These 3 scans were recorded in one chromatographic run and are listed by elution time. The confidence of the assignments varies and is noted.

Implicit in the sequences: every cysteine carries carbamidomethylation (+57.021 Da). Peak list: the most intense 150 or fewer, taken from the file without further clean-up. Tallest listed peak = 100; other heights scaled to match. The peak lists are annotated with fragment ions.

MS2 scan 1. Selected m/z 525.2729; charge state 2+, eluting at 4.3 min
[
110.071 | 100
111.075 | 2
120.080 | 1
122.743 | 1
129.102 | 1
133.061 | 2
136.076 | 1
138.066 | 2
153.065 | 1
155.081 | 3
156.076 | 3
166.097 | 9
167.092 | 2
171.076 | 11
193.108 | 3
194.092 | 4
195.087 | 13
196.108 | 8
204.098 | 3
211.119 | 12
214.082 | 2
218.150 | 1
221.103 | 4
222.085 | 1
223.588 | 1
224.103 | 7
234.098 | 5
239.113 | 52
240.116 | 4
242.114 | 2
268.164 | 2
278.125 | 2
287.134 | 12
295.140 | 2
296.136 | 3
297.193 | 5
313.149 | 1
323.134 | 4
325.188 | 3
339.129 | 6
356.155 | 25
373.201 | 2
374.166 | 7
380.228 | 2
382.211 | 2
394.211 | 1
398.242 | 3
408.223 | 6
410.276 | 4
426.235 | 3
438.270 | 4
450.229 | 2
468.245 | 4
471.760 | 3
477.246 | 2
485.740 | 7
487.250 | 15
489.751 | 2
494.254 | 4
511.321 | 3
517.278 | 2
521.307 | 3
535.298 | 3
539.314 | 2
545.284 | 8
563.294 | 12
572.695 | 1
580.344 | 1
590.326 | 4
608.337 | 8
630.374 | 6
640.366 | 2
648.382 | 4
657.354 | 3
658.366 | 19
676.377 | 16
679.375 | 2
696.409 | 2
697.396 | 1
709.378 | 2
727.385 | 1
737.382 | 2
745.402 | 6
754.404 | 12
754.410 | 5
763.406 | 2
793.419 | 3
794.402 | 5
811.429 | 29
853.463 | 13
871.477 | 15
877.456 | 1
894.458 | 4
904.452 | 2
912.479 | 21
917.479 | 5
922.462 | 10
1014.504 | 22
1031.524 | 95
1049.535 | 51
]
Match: unassigned

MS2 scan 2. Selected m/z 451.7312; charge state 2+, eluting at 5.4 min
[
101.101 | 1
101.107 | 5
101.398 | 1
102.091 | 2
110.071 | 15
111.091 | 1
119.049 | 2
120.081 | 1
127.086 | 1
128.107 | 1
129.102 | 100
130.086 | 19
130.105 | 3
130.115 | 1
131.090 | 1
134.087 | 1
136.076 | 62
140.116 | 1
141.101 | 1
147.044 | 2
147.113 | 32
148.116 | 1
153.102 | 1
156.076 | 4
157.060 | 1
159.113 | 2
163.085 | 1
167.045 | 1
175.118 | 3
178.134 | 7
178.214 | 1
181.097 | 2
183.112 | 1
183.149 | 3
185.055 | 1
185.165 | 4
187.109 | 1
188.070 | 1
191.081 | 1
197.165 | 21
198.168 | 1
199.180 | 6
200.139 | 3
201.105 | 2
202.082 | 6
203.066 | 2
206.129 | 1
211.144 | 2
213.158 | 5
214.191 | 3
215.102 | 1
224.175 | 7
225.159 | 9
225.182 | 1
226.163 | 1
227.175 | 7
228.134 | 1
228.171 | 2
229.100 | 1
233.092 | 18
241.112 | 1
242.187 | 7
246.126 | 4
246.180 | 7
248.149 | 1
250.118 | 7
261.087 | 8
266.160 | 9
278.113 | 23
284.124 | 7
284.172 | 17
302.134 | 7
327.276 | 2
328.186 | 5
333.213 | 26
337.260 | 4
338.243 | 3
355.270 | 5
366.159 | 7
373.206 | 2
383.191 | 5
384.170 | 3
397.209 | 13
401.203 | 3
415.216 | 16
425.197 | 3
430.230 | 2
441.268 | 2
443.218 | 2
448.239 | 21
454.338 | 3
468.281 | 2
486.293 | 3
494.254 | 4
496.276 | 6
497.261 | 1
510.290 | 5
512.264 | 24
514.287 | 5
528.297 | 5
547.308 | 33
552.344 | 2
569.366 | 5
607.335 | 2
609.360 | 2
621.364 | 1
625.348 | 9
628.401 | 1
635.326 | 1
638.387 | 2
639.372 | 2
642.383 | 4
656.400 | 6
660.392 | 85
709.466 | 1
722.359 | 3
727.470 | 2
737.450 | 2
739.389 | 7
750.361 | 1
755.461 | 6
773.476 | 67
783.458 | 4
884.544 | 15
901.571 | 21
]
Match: no reliable match

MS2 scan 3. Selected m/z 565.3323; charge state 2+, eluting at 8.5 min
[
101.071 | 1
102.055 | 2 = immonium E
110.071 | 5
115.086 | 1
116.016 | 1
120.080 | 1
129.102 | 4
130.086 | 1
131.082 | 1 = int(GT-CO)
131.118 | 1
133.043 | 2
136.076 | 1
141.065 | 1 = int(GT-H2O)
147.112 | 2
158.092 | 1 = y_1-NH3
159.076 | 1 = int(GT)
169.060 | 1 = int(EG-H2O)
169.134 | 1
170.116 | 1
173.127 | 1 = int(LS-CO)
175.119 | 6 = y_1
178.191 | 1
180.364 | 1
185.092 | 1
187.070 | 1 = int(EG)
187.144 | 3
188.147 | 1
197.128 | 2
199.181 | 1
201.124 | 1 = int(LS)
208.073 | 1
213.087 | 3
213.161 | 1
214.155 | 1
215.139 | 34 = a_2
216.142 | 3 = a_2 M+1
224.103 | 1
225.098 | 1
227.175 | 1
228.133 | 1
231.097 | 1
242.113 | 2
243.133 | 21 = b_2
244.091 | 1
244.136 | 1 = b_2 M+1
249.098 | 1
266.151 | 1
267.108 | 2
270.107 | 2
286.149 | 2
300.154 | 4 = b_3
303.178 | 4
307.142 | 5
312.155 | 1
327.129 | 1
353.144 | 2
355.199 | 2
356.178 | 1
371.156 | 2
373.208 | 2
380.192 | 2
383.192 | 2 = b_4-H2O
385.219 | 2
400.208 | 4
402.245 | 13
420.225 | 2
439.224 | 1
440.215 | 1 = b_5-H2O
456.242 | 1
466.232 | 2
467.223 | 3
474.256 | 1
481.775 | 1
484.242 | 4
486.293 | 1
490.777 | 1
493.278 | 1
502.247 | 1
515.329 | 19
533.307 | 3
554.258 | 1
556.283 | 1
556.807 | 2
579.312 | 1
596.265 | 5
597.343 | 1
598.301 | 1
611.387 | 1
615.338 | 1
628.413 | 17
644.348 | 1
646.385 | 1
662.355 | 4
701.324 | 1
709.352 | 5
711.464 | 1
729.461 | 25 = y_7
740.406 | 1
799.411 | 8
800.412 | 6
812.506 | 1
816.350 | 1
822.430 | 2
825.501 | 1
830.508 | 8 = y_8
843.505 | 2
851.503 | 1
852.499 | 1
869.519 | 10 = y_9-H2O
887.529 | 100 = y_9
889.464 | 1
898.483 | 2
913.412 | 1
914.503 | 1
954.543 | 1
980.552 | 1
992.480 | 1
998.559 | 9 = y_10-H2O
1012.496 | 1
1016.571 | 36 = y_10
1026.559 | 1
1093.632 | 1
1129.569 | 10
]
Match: LEGTGLALSLR - 0.90
Modified residues: none | Bond coverage: 5 of 10 | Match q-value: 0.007 | Residues whose order the peaks leave open: G5-L10

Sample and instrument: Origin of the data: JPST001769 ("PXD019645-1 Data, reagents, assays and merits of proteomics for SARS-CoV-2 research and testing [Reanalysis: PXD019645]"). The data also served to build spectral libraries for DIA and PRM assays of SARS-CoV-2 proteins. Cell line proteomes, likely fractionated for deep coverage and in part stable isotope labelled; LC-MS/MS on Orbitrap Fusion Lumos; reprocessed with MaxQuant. Proteolysis was carried out with trypsin. The measurements were made on Orbitrap Fusion Lumos.